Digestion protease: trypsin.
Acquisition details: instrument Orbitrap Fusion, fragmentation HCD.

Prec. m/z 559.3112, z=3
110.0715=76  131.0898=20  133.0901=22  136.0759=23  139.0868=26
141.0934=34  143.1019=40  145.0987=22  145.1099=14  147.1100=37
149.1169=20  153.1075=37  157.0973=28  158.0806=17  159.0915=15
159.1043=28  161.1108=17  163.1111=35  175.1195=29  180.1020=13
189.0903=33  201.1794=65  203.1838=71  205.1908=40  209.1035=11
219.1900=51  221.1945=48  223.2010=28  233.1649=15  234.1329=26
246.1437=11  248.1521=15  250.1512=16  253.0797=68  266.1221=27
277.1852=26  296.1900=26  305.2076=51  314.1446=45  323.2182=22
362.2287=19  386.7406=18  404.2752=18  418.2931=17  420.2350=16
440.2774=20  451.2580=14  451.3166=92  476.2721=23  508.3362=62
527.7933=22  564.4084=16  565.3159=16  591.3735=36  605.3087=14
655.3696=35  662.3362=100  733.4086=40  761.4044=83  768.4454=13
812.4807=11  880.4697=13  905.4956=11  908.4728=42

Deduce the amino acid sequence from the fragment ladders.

Precursor at m/z 559.3112 and 3+, hence neutral mass 1674.912 Da.

Beginning at water plus a proton (19.018), read the y ions from the C-terminus:
y1 451.3166: +432.2988 = K(+304.21)
y2 508.3362: +57.0196 = G
y3 655.3696: +147.0334 = M(+15.99)
y4 768.4454: +113.0758 = L/I
Subtracting the last y ion from MH+: 907.47 = a gap that this step does not resolve

b ladder, read from the N-terminal end, beginning with a proton (1.007):
b1 362.2287: +361.2214 = G with the terminal +304.21
b2 476.2721: +114.0434 = N
b3 605.3087: +129.0366 = E
b4 662.3362: +57.0275 = G
b5 761.4044: +99.0682 = V
b6 908.4728: +147.0684 = F

We match the spectrum to (+304.21)-GNEGVFIM(+15.99)GK(+304.21), calculated mass 1674.922 Da. Telling L from I takes more than these masses.

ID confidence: near certain
Ions assigned: 305.21 (whole tag) | 362.23 (b1) | 451.32 (y1) | 476.27 (b2) | 508.34 (y2) | 527.79 (y7-NH3^2+) | 591.37 (y3-CH4SO) | 605.31 (b3) | 655.37 (y3) | 662.34 (b4) | 733.41 (a5) | 761.40 (b5) | 768.45 (y4) | 908.47 (b6)